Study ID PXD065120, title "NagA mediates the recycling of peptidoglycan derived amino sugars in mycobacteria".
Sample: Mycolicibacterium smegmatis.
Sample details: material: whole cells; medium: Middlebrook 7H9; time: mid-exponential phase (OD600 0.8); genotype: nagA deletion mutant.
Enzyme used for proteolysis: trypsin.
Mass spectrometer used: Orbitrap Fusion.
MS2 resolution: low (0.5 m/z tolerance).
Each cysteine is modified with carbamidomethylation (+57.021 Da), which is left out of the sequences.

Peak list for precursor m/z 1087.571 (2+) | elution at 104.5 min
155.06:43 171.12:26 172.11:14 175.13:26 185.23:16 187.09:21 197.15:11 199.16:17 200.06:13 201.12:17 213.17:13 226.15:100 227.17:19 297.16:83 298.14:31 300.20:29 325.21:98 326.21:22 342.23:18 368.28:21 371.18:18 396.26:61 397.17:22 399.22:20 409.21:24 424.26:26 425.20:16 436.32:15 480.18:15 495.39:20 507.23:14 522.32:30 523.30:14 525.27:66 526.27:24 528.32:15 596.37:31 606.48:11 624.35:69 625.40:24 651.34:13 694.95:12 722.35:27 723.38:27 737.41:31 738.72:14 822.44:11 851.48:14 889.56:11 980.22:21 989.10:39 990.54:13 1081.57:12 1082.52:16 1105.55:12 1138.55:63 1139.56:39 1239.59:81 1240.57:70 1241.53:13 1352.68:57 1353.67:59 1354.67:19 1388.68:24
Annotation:
* 175.13 = y1 +R
* 409.21 = y3 +SF
* 522.32 = y4 +L
* 651.34 = y5 +E
* 722.35 = y6 +A
* 851.48 = y7 +E
* 1081.57 = y9 +TE
* 1138.55 = y10 +G
* 1239.59 = y11 +T
* 1352.68 = y12 +I
* 199.16 = b2 +VV
* 424.26 = b5 +PGA
* 523.30 = b6 +V
* 723.38 = b8 +AE
* 822.44 = b9 +V
* 171.12 = a2
* 325.21 = a4
* 396.26 = a5
* 495.39 = a6
* 1139.56 = y10 iso1
* 1240.57 = y11 iso1
* 1353.67 = y12 iso1
Candidates:
  VVPGAVAEVITGTEEAELSFR	99%
Elemental formula: C96H156N24O33 | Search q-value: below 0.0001 | Species: Mycolicibacterium smegmatis | Order taken from the database: P3-A5, A7-E8, T13-E14, S19-F20